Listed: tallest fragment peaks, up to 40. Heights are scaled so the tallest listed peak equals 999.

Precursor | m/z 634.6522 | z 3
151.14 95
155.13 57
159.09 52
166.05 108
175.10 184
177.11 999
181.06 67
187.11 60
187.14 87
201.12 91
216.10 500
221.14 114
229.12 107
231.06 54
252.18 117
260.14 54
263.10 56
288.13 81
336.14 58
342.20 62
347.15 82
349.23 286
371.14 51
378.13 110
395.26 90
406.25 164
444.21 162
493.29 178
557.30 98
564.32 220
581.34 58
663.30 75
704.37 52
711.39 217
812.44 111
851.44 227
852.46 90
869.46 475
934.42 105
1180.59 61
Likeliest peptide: SQLDLFDDVGTFASGPPK[Label:13C(6)15N(2)]
P(correct): 0.99
Chemical formula: C79[13C]6H128N18[15N]2O29 | Calculated mass: 1900.9298 Da | Precursor error: +2.6 ppm | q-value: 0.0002 | Protein's organism: Homo sapiens | Residues whose order the peaks leave open: S1-Q2, L3-D4
Peaks accounted for: {"y1": 155.13, "internal LD-CO": 201.12, "b2": 216.10, "internal LD": 229.12, "internal DD": 231.06, "y2": 252.18, "internal FD": 263.10, "internal LDL": 342.20, "y3": 349.23, "internal FDD": 378.13, "y4": 406.25, "b4": 444.21, "y5": 493.29, "b5": 557.30, "y6": 564.32, "b6": 704.37, "y7": 711.39, "y8": 812.44, "y9-H2O": 851.44, "y9": 869.46, "b8": 934.42, "y12-H2O": 1180.59}

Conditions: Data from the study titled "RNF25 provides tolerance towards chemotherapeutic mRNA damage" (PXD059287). The sample analysed here came from Homo sapiens. The sample: strain: HAP1; material: cells; dose: 5 µM; time: 4 hours; extract: diGly (ubiquitin remnant) peptide enrichment. Digestion protease: trypsin. Fragmentation by HCD; spectra measured on Q Exactive Plus.